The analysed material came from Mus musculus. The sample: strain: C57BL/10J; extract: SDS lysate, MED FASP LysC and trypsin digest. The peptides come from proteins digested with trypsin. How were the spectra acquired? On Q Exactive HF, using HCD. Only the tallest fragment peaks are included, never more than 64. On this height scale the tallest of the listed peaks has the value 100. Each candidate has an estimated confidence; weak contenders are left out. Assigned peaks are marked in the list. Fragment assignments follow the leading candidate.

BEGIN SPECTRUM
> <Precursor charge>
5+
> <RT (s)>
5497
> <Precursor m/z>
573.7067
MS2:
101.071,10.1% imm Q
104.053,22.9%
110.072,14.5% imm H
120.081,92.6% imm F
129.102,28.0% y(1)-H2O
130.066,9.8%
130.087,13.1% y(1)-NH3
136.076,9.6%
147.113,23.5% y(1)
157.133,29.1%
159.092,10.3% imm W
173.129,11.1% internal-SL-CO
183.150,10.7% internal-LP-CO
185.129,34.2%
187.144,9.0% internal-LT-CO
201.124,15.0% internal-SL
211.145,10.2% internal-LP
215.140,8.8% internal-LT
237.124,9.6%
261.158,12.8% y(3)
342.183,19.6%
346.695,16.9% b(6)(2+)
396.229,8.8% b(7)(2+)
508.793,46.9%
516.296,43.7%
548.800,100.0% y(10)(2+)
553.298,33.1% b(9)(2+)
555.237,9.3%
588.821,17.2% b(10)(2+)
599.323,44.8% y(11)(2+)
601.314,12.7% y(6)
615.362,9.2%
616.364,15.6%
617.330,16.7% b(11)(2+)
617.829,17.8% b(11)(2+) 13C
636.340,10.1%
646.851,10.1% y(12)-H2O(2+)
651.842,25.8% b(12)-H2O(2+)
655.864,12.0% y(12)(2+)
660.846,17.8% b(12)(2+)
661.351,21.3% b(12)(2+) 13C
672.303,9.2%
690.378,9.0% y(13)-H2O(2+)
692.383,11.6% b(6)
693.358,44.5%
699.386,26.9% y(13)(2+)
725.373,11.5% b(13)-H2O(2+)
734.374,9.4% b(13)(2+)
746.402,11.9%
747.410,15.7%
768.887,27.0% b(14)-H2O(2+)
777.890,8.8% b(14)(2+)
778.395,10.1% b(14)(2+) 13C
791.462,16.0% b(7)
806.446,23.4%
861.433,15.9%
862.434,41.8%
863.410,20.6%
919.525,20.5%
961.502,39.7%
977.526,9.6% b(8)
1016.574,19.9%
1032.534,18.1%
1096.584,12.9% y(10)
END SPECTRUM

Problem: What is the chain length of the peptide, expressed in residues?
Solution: Peptide length = 26 residues.

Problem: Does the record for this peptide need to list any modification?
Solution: No modification to report.

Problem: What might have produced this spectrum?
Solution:
- ERGLVHVWQAGSFSLTPERLPGWGGK 0.99